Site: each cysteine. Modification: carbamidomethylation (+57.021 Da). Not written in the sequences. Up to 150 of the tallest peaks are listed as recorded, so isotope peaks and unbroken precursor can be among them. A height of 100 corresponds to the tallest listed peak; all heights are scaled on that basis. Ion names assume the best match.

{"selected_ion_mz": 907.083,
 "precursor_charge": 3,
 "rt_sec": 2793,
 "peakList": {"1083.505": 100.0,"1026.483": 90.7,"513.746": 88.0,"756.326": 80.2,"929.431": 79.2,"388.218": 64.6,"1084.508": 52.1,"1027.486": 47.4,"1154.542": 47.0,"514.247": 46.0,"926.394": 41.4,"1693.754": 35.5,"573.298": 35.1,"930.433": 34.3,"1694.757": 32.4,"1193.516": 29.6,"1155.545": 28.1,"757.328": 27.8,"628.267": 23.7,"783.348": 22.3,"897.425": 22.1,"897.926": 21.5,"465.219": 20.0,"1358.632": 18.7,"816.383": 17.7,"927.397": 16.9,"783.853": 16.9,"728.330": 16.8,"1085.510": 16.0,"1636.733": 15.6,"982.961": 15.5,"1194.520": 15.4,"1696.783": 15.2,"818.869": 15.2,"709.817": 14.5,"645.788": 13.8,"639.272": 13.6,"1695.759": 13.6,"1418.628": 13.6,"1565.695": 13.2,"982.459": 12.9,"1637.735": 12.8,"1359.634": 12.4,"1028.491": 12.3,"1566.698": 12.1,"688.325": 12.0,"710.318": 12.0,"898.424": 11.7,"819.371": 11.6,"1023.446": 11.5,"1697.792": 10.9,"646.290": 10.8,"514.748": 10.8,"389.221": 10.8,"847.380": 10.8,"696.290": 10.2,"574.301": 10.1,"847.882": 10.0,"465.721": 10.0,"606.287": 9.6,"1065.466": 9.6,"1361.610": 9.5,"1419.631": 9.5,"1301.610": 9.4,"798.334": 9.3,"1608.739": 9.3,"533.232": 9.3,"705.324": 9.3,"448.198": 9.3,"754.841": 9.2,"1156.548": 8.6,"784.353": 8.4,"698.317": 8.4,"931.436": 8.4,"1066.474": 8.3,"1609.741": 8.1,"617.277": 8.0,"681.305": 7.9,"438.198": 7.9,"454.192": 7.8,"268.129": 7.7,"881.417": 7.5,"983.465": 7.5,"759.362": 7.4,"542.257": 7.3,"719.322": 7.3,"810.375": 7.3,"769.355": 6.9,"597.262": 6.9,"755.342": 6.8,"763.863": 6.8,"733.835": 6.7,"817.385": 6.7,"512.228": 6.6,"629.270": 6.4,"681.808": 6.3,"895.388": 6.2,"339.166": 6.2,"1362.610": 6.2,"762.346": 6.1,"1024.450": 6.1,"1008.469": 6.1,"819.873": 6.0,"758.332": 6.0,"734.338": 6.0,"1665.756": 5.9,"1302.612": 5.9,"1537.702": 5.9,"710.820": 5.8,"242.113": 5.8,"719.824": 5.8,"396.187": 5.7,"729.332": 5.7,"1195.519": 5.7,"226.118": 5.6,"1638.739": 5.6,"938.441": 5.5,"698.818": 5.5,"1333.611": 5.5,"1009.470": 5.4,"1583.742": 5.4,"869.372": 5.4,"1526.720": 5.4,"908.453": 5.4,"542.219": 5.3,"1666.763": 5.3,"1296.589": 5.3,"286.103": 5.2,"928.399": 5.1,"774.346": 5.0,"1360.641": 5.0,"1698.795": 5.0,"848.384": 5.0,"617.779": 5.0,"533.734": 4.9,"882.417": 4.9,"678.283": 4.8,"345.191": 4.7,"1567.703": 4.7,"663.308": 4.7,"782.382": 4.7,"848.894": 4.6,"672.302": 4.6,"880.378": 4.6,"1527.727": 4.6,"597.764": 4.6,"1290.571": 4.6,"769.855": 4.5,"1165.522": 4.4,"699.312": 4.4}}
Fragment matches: 388.218 (y4), 573.298 (y6 +GQ), 688.325 (y7 +D), 759.362 (y8 +A), 816.383 (y9 +G), 929.431 (y10 +P(+15.99)), 465.219 (y10²⁺), 1026.483 (y11 +P), 513.746 (y11²⁺), 1083.505 (y12 +G), 542.257 (y12²⁺), 1154.542 (y13 +A), 1301.610 (y14 +F), 1358.632 (y15 +G), 1526.720 (y17 +PA), 763.863 (y17²⁺), 1583.742 (y18 +G), 1696.783 (y19 +P(+15.99)), 897.425 (y20²⁺ +P), 982.459 (y22²⁺ +P(+15.99)G), 242.113 (b3 +GAP(+15.99)), 756.326 (b8), 869.372 (b9 +P(+15.99)), 926.394 (b10 +G), 1023.446 (b11 +P), 512.228 (b11²⁺), 1193.516 (b13 +P(+15.99)G), 597.262 (b13²⁺), 1290.571 (b14 +P), 645.788 (b14²⁺), 1361.610 (b15 +A), 681.305 (b15²⁺), 1418.628 (b16 +G), 709.817 (b16²⁺), 1565.695 (b17 +F), 783.348 (b17²⁺), 1636.733 (b18 +A), 818.869 (b18²⁺), 1693.754 (b19 +G), 847.380 (b19²⁺), 1008.469 (y11-H2O), 672.302 (b15-H2O²⁺), 774.346 (b17-H2O²⁺), 1065.466 (b24-NH3²⁺), 728.330 (a8), 1165.522 (a13), 1333.611 (a15), 1537.702 (a17), 1608.739 (a18), 1665.756 (a19), 226.118 (int(GPA)), 268.129 (int(P(+15.99)GP)), 286.103 (int(P(+15.99)GD)), 339.166 (int(P(+15.99)GPA)), 396.187 (int(P(+15.99)GPAG)), 438.198 (int(P(+15.99)GPP(+15.99)G)), 454.192 (int(PP(+15.99)GAD)), 542.219 (int(P(+15.99)GADGQ)), 628.267 (int(P(+15.99)GDRGE)), 389.221 (y4 isotope), 465.721 (y10²⁺ isotope), 514.247 (y11²⁺ isotope), 514.748 (y11²⁺ 2nd isotope), 574.301 (y6 isotope), 597.764 (b13²⁺ isotope), 629.270 (int(P(+15.99)GDRGE) isotope), 646.290 (b14²⁺ isotope), 681.808 (b15²⁺ isotope), 710.318 (b16²⁺ isotope), 710.820 (b16²⁺ 2nd isotope), 729.332 (a8 isotope), 757.328 (b8 isotope), 758.332 (b8 2nd isotope), 783.853 (b17²⁺ isotope), 784.353 (b17²⁺ 2nd isotope), 817.385 (y9 isotope), 819.371 (b18²⁺ isotope), 819.873 (b18²⁺ 2nd isotope), 847.882 (b19²⁺ isotope), 848.384 (b19²⁺ 2nd isotope), 897.926 (y20²⁺ isotope), 898.424 (y20²⁺ 2nd isotope), 927.397 (b10 isotope), 928.399 (b10 2nd isotope), 930.433 (y10 isotope), 931.436 (y10 2nd isotope), 982.961 (y22²⁺ isotope), 983.465 (y22²⁺ 2nd isotope), 1009.470 (y11-H2O isotope), 1024.450 (b11 isotope), 1027.486 (y11 isotope), 1028.491 (y11 2nd isotope), 1084.508 (y12 isotope), 1085.510 (y12 2nd isotope), 1155.545 (y13 isotope), 1156.548 (y13 2nd isotope), 1194.520 (b13 isotope), 1195.519 (b13 2nd isotope), 1302.612 (y14 isotope), 1359.634 (y15 isotope), 1360.641 (y15 2nd isotope), 1362.610 (b15 isotope), 1419.631 (b16 isotope), 1527.727 (y17 isotope), 1566.698 (b17 isotope), 1567.703 (b17 2nd isotope), 1609.741 (a18 isotope), 1637.735 (b18 isotope), 1638.739 (b18 2nd isotope), 1666.763 (a19 isotope), 1694.757 (b19 isotope), 1695.759 (b19 2nd isotope), 1697.792 (y19 isotope), 1698.795 (y19 2nd isotope)
Leading candidate: GAP(+15.99)GDRGEP(+15.99)GPP(+15.99)GPAGFAGPP(+15.99)GADGQP(+15.99)GAK
Probability correct: 0.70
Neutral mass: 2718.227 Da

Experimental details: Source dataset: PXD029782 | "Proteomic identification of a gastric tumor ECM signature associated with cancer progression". The specimen is from Homo sapiens. Conditions of this sample: material: normal distant gastric mucosa ECM (decellularized); clinical group: gastric adenocarcinoma patient. The digesting enzyme was trypsin. Fragmentation by HCD; spectra measured on Q Exactive.